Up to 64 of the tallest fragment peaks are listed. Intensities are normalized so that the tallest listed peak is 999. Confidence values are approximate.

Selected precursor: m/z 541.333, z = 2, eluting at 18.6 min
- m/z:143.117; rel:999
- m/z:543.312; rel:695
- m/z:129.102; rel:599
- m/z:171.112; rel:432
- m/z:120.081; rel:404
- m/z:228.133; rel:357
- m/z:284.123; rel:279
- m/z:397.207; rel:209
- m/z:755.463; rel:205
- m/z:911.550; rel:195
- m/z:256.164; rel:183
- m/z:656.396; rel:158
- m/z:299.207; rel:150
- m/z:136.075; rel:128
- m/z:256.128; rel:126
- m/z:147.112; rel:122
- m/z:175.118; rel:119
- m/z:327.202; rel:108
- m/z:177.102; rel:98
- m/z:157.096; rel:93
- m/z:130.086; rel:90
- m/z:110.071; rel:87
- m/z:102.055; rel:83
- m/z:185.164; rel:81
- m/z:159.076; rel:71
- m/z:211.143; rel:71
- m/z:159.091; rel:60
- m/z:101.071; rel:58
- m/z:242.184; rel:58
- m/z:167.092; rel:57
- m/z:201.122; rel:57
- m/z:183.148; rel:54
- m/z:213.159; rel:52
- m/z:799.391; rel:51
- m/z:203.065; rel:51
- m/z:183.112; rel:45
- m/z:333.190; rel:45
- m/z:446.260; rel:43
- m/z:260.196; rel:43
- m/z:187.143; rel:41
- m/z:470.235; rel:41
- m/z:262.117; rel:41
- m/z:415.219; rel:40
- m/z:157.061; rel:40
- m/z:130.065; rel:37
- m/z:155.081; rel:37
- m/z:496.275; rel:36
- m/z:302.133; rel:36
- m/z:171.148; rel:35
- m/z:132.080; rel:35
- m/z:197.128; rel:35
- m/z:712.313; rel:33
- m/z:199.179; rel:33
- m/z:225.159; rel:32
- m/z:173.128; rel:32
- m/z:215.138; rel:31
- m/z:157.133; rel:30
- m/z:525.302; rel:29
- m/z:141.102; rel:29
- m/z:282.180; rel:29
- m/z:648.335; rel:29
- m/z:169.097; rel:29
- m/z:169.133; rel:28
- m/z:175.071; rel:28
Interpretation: AVGVVLPE(+57.02)LK
Est. probability: 90%
Alternatives: none
Mods: carbamidomethylation on E8
Formula: C50H88N12O14
Calculated monoisotopic mass: 1080.6543 Da
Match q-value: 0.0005
Observed mass: 1080.651 Da
Identified fragments:
ion	m/z
y1-H2O	129.102
y1-NH3	130.086
a2	143.117
y1	147.112
internal-VG	157.096
b2	171.112
internal-LP-CO	183.148
internal-VL-CO	185.164
internal-LP	211.143
internal-VL	213.159
b3	228.133
y2-H2O	242.184
internal-PE(+57.02)-CO	256.128
internal-VGV	256.164
y2	260.196
internal-PE(+57.02)	284.123
a4	299.207
b4	327.202
internal-LPE(+57.02)	397.207
y3	446.260
internal-VLPE(+57.02)	496.275
y4-H2O	525.302
y4	543.312
y5	656.396
y6	755.463
y8	911.550

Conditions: Enzyme: trypsin. Instrument: Q Exactive HF; fragmentation: HCD.